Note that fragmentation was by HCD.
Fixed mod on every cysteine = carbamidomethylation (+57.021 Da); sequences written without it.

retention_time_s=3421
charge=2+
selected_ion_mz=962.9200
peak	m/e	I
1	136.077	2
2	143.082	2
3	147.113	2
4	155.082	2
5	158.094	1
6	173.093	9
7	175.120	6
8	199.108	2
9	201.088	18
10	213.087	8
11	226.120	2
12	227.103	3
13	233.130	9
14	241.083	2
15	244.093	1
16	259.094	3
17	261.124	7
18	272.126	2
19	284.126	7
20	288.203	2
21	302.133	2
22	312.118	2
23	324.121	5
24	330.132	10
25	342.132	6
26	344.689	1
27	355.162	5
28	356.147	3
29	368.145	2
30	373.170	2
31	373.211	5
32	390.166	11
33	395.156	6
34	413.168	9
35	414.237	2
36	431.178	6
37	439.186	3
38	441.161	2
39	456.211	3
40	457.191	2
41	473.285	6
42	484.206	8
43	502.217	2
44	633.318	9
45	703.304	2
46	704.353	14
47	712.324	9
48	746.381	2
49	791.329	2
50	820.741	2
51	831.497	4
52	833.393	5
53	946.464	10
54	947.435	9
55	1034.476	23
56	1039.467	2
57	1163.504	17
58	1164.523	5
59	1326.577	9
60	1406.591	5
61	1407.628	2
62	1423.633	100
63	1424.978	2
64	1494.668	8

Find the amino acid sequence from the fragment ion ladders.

The precursor appears at m/z 962.9200 with charge 2+; its neutral mass is 1923.825 Da.

Here is the y series, read from the C-terminus and starting from water plus a proton (19.018):
y1 175.120: +156.102 = R
y2 288.203: +113.083 = L/I
y4 473.285: +185.082 = a gap consistent with A + N, or G + Q
y5 633.318: +160.033 = C(+57.02)
y6 704.353: +71.035 = A
y7 833.393: +129.040 = E
y8 947.435: +114.042 = N
y9 1034.476: +87.041 = S
y10 1163.504: +129.028 = E
y11 1326.577: +163.073 = Y
y12 1423.633: +97.056 = P
y13 1494.668: +71.035 = A
End of the y ladder to MH+: 430.16 = residues left unassigned

b series, reading in from the N-terminus, initial value a proton (1.007):
b2 201.088: +200.081 = a gap consistent with A + E
b3 330.132: +129.044 = E
b4 431.178: +101.046 = T
b5 502.217: +71.039 = A

From these steps alone: {200.081}ETAPYESNEAC{185.082}LR. L is written for L/I.

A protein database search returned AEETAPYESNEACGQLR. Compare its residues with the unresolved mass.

The gap of 200.081 is AE, calculated 200.080.
The gap of 185.082 is GQ, calculated 185.080.
The whole peptide comes to 1923.827 Da, against 1923.825 measured.

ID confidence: almost certain
Assigned peaks:
136.077	imm Y
158.094	y1-17
173.093	a2
175.120	y1
201.088	b2
233.130	int(PY-28)
241.083	int(EE-18)
244.093	int(NE)
259.094	int(EE)
261.124	int(PY)
288.203	y2
302.133	a3
312.118	b3-18
330.132	b3
390.166	int(PYE)
413.168	b4-18
431.178	b4
473.285	y4
484.206	b5-18
502.217	b5
633.318	y5
703.304	y12-18^2+
704.353	y6
712.324	y12^2+
833.393	y7
947.435	y8
1034.476	y9
1163.504	y10
1326.577	y11
1406.591	y12-17
1423.633	y12
1494.668	y13